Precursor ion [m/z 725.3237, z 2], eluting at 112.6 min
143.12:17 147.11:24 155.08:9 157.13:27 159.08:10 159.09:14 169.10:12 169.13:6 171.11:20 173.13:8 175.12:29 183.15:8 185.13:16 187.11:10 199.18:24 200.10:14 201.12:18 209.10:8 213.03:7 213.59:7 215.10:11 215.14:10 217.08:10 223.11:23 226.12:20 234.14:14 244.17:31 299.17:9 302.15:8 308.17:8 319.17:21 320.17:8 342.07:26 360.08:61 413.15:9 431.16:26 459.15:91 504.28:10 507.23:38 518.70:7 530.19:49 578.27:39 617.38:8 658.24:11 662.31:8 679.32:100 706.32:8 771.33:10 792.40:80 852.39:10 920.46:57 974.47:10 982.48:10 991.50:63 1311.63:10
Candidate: C(+39.99)SEVAQLTAGMSGR
Certainty: leaning, 75%
Precursor neutral mass: 1448.633 Da
Fragment annotation: y7 679.32, b4 459.15, y8 792.40, y10 991.50, b3 360.08, y9 920.46, b5 530.19, y6 578.27, y5 507.23, y1 175.12, a4 431.16, b3-H2O 342.07, y3 319.17, internal-VA 171.11, internal-VA-CO 143.12, internal-AQ 200.10, b6 658.24, internal-LT 215.14, y10-NH3 974.47, b7 771.33, internal-SE 217.08, internal-VAQ 299.17, y3-NH3 302.15, b2-H2O 213.03

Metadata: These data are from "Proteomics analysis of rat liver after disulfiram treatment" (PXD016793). The specimen is from Rattus norvegicus. Recorded for this sample: strain: Sprague-Dawley; material: liver; treatment: disulfiram; dose: 100 mg/kg body weight; medium: standard diet; time: 12 weeks. Digestion enzyme: trypsin. Fragmentation was carried out by HCD, with Q Exactive as the instrument.